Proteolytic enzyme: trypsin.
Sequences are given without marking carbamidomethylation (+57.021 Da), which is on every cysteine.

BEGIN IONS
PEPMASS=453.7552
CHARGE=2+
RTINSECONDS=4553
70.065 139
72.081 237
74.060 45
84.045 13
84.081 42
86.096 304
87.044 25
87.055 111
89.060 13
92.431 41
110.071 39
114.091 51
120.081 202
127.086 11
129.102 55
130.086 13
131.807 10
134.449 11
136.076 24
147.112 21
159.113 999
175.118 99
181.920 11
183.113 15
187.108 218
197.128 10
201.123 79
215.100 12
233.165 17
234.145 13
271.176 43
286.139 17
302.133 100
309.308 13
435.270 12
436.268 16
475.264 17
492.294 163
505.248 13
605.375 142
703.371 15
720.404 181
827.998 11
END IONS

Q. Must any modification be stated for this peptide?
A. None.

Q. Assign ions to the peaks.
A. 159.113 is a2 | 86.096 is Imm-L/I | 72.081 is Imm-V | 187.108 is b2 | 120.081 is Imm-F | 720.404 is y6 | 492.294 is y4 | 605.375 is y5 | 302.133 is b3 | 175.118 is y1 | 271.176 is y2-NH3 | 286.139 is internal DIG | 475.264 is y4-NH3 | 703.371 is y6-NH3 | 215.100 is internal VD | 435.270 is y3

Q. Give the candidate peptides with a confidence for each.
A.
- SVDIGFLR (99%)

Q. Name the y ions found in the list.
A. y1, y3, y4, y5 and y6.